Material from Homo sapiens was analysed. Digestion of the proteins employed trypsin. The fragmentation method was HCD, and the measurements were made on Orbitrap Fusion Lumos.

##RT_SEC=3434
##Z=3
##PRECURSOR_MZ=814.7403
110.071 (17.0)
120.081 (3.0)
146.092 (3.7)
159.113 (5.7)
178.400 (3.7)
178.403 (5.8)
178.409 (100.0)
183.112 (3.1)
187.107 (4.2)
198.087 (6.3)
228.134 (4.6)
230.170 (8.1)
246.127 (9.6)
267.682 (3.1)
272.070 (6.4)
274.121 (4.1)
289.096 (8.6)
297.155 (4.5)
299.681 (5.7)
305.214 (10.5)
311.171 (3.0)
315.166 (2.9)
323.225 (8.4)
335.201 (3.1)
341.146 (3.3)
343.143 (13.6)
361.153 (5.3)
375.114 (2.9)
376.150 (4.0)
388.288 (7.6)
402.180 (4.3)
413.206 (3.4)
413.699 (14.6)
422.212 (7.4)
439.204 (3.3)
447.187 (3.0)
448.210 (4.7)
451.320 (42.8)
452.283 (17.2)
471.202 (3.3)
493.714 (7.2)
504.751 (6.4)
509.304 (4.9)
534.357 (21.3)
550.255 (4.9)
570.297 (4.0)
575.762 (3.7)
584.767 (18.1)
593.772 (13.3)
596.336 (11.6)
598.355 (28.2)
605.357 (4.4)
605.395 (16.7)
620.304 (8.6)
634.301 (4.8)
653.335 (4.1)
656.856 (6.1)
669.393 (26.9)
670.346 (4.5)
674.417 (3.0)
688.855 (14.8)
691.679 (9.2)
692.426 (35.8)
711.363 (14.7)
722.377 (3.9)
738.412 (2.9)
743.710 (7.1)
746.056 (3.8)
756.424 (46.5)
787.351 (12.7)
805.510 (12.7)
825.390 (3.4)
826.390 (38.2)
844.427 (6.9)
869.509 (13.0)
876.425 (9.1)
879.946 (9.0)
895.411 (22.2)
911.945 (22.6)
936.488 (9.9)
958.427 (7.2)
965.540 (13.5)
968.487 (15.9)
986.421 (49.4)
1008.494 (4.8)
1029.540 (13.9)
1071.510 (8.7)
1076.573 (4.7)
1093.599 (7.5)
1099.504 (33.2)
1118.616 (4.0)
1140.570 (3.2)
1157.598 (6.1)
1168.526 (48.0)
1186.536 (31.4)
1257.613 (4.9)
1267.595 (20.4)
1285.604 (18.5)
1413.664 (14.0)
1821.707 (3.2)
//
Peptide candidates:
#1 (+304.21)-FGSDDC(+57.02)LSVQC(+57.02)LSAM(+15.99)K(+304.21) 0.99
PTMs: a TMTpro tag on the N-terminus, carbamidomethylation on C6, carbamidomethylation on C11, oxidation on M15 and a TMTpro tag on K16
Error: +4.3 ppm
Matched intensity: 60%
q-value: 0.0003
Termini: one end was not made by the enzyme
What each peak is: immonium F at 120.08, SV-CO internal at 159.11, SV internal at 187.11, VQ internal at 228.13, C(+57.02)L-CO internal at 246.13, y2-CH4SO 2+ at 267.68, C(+57.02)L internal at 274.12, QC(+57.02) internal at 289.10, SVQ-H2O internal at 297.16, y2 2+ at 299.68, intact tag at 305.21, SVQ internal at 315.17, y3 2+ at 335.20, C(+57.02)LS-H2O internal at 343.14, C(+57.02)LS internal at 361.15, GSDD internal at 375.11, QC(+57.02)L internal at 402.18, y1 at 451.32, b1 at 452.28, b2 at 509.30, y2-CH4SO at 534.36, y7-H2O 2+ at 570.30, b3 at 596.34, y2 at 598.36, y3-CH4SO at 605.40, y3 at 669.39, y4-CH4SO at 692.43, b4 at 711.36, y4-H2O at 738.41, y4 at 756.42, y5-CH4SO at 805.51, b5 at 826.39, y5 at 869.51, a6 at 958.43, y6-CH4SO at 965.54, b6 at 986.42, y6 at 1029.54, a7 at 1071.51, y7-CH4SO at 1093.60, b7 at 1099.50, y7-NH3 at 1140.57, y7 at 1157.60, b8-H2O at 1168.53, b8 at 1186.54, a9 at 1257.61, b9-H2O at 1267.60, b9 at 1285.60, b10 at 1413.66